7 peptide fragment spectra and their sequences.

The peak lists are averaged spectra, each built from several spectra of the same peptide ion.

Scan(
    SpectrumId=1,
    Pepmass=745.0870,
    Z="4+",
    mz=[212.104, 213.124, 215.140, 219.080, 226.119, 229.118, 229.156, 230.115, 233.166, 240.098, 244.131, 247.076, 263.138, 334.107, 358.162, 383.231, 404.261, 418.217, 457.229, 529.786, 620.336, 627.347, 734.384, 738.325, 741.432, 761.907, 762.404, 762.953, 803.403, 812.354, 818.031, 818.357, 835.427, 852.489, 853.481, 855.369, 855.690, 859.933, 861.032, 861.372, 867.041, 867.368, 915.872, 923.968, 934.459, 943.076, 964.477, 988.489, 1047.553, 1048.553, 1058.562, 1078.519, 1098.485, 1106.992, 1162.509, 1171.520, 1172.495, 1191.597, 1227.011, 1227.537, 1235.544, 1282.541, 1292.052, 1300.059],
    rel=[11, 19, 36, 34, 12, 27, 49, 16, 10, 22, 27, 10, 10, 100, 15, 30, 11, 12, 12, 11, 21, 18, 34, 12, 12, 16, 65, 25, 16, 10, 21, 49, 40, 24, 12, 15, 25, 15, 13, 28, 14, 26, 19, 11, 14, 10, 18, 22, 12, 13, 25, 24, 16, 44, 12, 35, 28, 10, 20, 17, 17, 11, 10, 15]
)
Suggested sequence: SMDLEQEC(cam)EHLREELNETNSETKR
How sure: probable
Fragment matches: 219.080 b2+, 334.107 b3+, 358.162 int DLE, 404.261 y3+, 418.217 y7++, 620.336 y5+, 734.384 y6+, 803.403 y13++, 835.427 y7+, 859.933 y14++, 964.477 y8+, 1078.519 y9+, 1191.597 y10+

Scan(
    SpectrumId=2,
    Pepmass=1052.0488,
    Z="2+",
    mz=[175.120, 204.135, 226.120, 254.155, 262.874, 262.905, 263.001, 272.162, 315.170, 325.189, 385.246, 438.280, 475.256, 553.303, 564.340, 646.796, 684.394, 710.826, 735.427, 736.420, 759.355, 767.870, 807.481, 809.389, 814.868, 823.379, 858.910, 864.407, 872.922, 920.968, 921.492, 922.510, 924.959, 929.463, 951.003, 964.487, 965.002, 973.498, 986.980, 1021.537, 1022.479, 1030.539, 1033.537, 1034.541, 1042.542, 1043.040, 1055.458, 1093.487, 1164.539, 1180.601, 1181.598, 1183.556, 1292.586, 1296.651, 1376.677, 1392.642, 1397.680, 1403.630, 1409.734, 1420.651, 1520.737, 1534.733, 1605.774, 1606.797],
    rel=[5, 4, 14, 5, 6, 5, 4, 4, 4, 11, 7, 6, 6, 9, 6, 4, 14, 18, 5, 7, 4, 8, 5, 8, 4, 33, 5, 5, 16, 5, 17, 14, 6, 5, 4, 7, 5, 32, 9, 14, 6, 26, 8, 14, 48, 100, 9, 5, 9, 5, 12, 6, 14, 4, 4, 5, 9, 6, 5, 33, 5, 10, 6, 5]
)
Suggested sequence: ATVILAHTIKGYGMGDAAEGK
How sure: confident
Fragment matches: 204.135 y2+, 254.155 b3-H2O+, 272.162 b3+, 315.170 y3-H2O+, 385.246 b4+, 475.256 y5+, 759.355 y15-NH3++, 767.870 y15++, 807.481 b8+, 1043.040 precursor-H2O++, 1055.458 y11+, 1183.556 y12+, 1296.651 y13+, 1397.680 y14+, 1534.733 y15+, 1605.774 y16+, 1606.797 y16+ isotope

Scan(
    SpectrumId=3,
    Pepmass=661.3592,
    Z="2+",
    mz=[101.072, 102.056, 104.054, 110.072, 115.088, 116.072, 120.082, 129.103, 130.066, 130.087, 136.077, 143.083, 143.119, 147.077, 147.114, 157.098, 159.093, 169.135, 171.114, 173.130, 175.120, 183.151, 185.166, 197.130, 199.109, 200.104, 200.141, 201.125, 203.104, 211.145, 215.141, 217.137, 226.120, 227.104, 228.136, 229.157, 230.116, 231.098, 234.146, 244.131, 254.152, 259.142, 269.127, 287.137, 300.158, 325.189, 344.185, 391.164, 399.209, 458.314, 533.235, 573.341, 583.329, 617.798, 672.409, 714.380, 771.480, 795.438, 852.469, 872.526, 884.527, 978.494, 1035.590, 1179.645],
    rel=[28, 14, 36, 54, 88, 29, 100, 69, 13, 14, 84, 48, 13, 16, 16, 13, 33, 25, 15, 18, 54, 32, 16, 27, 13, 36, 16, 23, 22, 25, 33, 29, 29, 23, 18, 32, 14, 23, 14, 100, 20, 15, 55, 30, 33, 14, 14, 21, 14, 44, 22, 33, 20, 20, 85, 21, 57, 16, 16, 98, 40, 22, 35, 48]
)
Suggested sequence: (carb)-VGSYTVVDALVR
How sure: confident
Fragment matches: 115.088 a1+, 136.077 Imm-Y, 143.083 b1+, 175.120 y1+, 200.104 b2+, 259.142 a3+, 269.127 b3-H2O+, 287.137 b3+, 300.158 int DAL, 458.314 y4+, 533.235 b5-H2O+, 573.341 y5+, 672.409 y6+, 771.480 y7+, 872.526 y8+, 1035.590 y9+, 1179.645 y11+

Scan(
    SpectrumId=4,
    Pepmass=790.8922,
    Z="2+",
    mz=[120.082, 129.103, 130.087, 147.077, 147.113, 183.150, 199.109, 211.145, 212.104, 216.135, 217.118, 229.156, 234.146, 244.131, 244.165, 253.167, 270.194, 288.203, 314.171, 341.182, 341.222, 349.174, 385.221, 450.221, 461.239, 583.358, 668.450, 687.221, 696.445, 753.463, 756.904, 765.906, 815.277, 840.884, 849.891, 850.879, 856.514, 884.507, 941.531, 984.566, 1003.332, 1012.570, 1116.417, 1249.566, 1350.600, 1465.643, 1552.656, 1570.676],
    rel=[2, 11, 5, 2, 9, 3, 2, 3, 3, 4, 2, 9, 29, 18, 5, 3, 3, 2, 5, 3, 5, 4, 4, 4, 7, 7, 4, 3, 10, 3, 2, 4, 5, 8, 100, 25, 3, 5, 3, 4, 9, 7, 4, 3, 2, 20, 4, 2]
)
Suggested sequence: LRDVVIGM(ox)GACTDSK
How sure: confident
Fragment matches: 129.103 y1-H2O+, 130.087 y1-NH3+, 147.113 y1+, 216.135 y2-H2O+, 217.118 y2-NH3+, 234.146 y2+, 253.167 b2-NH3+, 270.194 b2+, 314.171 int DVV, 349.174 y3+, 385.221 b3+, 450.221 y4+, 583.358 b5+, 668.450 a6+, 696.445 b6+, 753.463 b7+

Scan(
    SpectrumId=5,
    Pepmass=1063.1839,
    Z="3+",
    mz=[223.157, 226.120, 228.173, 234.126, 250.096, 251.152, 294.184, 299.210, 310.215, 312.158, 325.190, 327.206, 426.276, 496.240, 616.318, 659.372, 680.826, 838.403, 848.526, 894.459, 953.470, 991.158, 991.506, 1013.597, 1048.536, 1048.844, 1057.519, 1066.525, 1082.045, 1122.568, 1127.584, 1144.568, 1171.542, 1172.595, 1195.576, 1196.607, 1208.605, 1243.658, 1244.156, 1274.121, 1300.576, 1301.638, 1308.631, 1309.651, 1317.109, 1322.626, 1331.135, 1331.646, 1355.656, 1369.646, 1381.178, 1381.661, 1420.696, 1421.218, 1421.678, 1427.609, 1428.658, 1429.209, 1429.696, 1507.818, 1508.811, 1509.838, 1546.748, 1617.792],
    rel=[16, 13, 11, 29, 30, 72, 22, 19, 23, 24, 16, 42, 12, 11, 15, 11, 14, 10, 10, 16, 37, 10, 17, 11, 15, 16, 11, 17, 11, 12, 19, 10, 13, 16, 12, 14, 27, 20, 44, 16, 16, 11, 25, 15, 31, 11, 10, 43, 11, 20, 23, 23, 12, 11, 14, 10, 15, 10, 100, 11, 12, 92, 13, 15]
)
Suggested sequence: LGIVK(co2)PWNSTWFANTKEFADNLDSDFK
How sure: probable
Fragment matches: 294.184 y2+, 496.240 y4+, 838.403 y7+, 1057.519 precursor-NH3+++, 1171.542 y10+, 1300.576 y11+, 1309.651 b11-NH3+, 1317.109 y22++, 1381.178 b24-H2O++, 1381.661 b24-NH3++, 1428.658 y12+

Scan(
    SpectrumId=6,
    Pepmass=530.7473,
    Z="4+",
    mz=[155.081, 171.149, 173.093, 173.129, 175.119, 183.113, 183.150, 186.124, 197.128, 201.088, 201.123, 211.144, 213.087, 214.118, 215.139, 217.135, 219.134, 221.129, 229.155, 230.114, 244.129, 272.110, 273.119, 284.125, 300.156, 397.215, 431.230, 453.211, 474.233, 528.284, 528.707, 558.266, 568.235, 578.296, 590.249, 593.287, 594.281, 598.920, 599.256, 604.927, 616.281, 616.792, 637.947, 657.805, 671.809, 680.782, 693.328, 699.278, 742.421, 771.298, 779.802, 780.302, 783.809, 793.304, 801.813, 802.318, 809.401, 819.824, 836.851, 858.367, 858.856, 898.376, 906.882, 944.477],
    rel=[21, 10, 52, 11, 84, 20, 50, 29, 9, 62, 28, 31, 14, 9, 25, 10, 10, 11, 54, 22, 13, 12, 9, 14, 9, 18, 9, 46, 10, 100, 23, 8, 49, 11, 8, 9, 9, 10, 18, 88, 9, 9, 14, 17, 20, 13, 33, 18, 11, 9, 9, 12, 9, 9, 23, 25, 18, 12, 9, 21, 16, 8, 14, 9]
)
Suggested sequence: AEVPLYTSM(ox)LTQAMDYDR
How sure: probable
Fragment matches: 173.093 a2+, 175.119 y1+, 201.088 b2+, 273.119 y2-NH3+, 300.156 b3+, 453.211 y3+, 568.235 y4+, 699.278 y5+, 898.376 y7+, 944.477 b9-CH4SO+

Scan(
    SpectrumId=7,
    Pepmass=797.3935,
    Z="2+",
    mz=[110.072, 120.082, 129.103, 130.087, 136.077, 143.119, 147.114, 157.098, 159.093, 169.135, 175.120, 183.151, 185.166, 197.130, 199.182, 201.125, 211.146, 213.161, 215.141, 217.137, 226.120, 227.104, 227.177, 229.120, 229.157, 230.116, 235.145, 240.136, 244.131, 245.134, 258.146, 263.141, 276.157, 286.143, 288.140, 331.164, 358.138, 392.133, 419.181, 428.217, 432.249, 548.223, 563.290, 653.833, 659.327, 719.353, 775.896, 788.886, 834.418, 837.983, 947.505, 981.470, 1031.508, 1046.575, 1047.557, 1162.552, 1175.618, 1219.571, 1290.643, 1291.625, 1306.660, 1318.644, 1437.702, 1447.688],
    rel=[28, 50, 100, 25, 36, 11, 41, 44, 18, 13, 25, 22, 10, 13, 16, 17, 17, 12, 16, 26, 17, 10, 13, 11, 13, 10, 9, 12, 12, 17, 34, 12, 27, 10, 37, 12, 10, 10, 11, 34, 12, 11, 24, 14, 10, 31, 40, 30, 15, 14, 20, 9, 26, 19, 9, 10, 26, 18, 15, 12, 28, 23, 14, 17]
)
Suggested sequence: (carb)-IMMEVIRDMGVEK
How sure: confident
Fragment matches: 129.103 a1+, 130.087 y1-NH3+, 147.114 y1+, 157.098 b1+, 185.166 int VI-CO, 201.125 int EV-CO, 213.161 int VI, 229.120 int EV, 258.146 y2-H2O+, 276.157 y2+, 286.143 int GVE, 288.140 b2+, 392.133 int MME, 419.181 b3+, 432.249 y4+, 548.223 b4+, 563.290 y5+, 653.833 y11++, 719.353 y12++, 788.886 precursor-NH3++, 834.418 y7+, 947.505 y8+, 1031.508 b8+, 1046.575 y9+, 1162.552 b9+, 1175.618 y10+, 1219.571 b10+, 1290.643 a11+, 1306.660 y11+, 1318.644 b11+, 1437.702 y12+, 1447.688 b12+

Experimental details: Source species: Escherichia coli. Spectra were acquired by HCD fragmentation.